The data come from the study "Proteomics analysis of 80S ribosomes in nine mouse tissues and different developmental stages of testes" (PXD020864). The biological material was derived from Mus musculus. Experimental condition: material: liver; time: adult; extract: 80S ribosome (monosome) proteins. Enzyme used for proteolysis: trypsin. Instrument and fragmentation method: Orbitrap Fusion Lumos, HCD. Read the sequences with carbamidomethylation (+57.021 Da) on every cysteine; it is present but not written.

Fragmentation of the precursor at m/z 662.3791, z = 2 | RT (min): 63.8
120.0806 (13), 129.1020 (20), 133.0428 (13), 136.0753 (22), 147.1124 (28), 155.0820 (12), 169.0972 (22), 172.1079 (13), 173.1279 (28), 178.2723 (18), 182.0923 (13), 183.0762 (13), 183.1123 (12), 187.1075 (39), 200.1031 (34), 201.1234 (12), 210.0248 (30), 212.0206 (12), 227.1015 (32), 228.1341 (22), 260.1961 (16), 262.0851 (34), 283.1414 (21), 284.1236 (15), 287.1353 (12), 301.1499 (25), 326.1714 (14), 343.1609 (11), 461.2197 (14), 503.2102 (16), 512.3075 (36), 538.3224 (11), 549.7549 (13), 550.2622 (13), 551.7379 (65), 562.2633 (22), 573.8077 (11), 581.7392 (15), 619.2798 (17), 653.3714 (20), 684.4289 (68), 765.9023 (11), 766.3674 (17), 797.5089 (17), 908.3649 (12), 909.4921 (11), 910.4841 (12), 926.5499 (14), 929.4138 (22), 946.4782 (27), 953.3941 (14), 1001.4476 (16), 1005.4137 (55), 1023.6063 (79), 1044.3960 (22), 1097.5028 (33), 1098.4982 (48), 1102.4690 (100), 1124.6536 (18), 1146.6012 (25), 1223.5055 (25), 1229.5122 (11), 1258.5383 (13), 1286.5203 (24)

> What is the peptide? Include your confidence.
QATPEIPDIVLK (confidence 99%)

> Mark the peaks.
129.1020: y1-H2O+
147.1124: y1+
172.1079: a2+
182.0923: b2-H2O+
183.0762: b2-NH3+
200.1031: b2+
260.1961: y2+
283.1414: b3-H2O+
284.1236: b3-NH3+
301.1499: b3+
326.1714: internal IPD
512.3075: y9++
538.3224: internal PDIVL
653.3714: precursor-H2O++
684.4289: y6+
797.5089: y7+
926.5499: y8+
1023.6063: y9+
1124.6536: y10+

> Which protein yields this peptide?
Transport and Golgi organization protein 1 homolog (Mia3, Q8BI84), residues 886 to 897.

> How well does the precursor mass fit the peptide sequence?
The calculated m/z comes out at 662.3796, for an error of -0.7 ppm.

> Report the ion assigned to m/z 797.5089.
m/z 797.5089 = y7+; the last 7 residues (IPDIVLK), charge 1+.

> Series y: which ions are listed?
y1, y2, y6, y7, y8, y9 and y10.